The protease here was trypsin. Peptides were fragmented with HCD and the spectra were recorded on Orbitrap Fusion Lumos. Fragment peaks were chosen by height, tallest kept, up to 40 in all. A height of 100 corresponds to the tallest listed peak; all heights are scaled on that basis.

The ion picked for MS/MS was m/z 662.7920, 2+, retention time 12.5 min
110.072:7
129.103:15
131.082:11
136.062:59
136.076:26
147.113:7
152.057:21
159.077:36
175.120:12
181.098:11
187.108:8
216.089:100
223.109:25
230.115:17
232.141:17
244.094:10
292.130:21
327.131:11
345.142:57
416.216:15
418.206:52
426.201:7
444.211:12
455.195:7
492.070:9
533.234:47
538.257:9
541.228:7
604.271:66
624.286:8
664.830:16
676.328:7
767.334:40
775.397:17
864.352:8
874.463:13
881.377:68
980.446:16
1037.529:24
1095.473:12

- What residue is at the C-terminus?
  R, arginine.

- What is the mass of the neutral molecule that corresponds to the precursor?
  1323.569 Da, calculated as (m/z − 1.00728) × 2.

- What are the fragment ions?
  131.082 -> a2; 136.076 -> Imm-Y; 159.077 -> b2; 175.120 -> y1; 230.115 -> b3; 232.141 -> y2; 244.094 -> int GAD; 327.131 -> b4-18; 345.142 -> b4; 416.216 -> a5; 418.206 -> y4; 426.201 -> b5-18; 444.211 -> b5; 533.234 -> y5; 541.228 -> b6-17; 604.271 -> y6; 767.334 -> y7; 864.352 -> y8-17; 881.377 -> y8; 980.446 -> y9; 1095.473 -> y10

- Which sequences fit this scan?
  TGADVNYAN(deam)GEGR (confidence 99%)

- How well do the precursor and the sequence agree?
  +0.2 ppm, based on a calculated m/z of 662.7918.

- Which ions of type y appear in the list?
  y1, y2, y4, y5, y6, y7, y8, y9 and y10.

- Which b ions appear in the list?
  b2, b3, b4 and b5.

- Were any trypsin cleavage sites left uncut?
  No.